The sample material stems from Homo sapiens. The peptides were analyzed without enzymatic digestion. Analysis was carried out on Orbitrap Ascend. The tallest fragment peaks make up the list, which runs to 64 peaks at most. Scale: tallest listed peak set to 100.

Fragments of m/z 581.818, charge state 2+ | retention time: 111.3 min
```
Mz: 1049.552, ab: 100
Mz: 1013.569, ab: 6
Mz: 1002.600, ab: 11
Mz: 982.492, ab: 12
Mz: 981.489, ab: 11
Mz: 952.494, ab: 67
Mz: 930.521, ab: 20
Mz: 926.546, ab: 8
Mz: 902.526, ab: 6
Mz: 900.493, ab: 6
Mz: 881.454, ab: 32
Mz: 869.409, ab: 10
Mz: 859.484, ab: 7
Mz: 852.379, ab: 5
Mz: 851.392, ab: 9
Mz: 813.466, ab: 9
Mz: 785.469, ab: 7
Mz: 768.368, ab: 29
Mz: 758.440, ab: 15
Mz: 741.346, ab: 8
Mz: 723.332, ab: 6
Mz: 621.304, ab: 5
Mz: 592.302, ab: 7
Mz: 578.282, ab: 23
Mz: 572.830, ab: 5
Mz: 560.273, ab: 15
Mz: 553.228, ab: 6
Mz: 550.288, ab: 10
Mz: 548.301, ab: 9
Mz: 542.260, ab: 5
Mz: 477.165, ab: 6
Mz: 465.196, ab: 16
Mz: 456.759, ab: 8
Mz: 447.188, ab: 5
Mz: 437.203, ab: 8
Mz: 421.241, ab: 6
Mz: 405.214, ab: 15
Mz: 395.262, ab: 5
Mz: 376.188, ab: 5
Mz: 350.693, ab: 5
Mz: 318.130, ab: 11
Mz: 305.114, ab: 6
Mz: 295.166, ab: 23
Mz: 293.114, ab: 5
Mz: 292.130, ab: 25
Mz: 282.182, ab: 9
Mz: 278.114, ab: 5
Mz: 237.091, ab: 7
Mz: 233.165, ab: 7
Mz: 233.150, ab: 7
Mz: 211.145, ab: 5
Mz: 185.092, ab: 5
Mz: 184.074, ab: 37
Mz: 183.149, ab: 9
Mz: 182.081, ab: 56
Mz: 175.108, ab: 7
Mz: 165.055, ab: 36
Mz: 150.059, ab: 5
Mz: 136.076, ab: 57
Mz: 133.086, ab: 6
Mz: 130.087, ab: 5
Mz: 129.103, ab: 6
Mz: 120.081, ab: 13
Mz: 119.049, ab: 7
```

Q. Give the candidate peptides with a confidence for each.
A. LPALFRDISM
ID confidence: very strong

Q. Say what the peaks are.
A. immonium F at 120.081, y1 at 150.059, a2 at 183.149, b2 at 211.145, y2 at 237.091, b3 at 282.182, b4 at 395.262, y4-18 at 447.188, y4 at 465.196, y5 at 621.304, y6 at 768.368, a7 at 785.469, b7 at 813.466, y7 at 881.454, b8 at 926.546, y8 at 952.494, b9 at 1013.569, y9 at 1049.552
Likely co-fragmented peptide: TTDFIYQLY [z=2] - y1 at 182.081, y2 at 295.166, b3 at 318.130, b5 at 578.282, b6 at 741.346, b7 at 869.409, b8 at 982.492